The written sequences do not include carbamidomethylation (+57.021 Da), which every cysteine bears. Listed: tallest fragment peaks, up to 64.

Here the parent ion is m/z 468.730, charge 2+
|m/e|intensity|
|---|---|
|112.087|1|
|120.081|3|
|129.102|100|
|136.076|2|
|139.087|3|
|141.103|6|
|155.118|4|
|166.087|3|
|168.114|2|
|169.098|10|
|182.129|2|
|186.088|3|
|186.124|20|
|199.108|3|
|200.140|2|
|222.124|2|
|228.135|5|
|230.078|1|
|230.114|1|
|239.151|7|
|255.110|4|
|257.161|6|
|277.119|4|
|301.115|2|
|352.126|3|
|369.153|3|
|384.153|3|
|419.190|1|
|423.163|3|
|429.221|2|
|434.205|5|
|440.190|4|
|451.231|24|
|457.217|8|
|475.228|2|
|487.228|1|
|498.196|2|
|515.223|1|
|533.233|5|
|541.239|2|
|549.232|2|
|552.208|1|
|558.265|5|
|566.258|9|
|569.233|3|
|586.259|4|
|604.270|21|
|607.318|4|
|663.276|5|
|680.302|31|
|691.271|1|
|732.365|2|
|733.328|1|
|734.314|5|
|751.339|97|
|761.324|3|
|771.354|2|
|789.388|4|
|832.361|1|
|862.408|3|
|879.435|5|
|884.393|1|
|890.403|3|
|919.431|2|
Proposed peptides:
- GKANDREF [99%]
PTMs: none
Formula: C39H61N13O14
Share of listed intensity explained: 54%
Backbone bonds with an ion: 6 of 7
Observed mass: 935.445 Da
Termini: one end was not made by the enzyme
Fragment annotation: 112.09 is imm R-NH3 | 120.08 is imm F | 166.09 is y1 | 168.11 is b2-H2O | 169.10 is b2-NH3 | 186.09 is AN internal | 186.12 is b2 | 200.14 is KA internal | 230.08 is ND internal | 239.15 is b3-H2O | 257.16 is b3 | 277.12 is y2-H2O | 301.12 is AND internal | 434.21 is y3-NH3 | 451.23 is y3 | 457.22 is ANDR internal | 515.22 is NDRE internal | 549.23 is y4-NH3 | 566.26 is y4 | 663.28 is y5-NH3 | 680.30 is y5 | 733.33 is y6-H2O | 734.31 is y6-NH3 | 751.34 is y6 | 862.41 is y7-NH3 | 879.44 is y7

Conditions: The biological material was derived from Caenorhabditis elegans. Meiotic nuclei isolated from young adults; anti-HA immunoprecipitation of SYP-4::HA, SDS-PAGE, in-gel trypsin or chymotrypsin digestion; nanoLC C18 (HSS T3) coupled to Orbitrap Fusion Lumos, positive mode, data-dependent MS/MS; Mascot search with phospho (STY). Enzyme: chymotrypsin.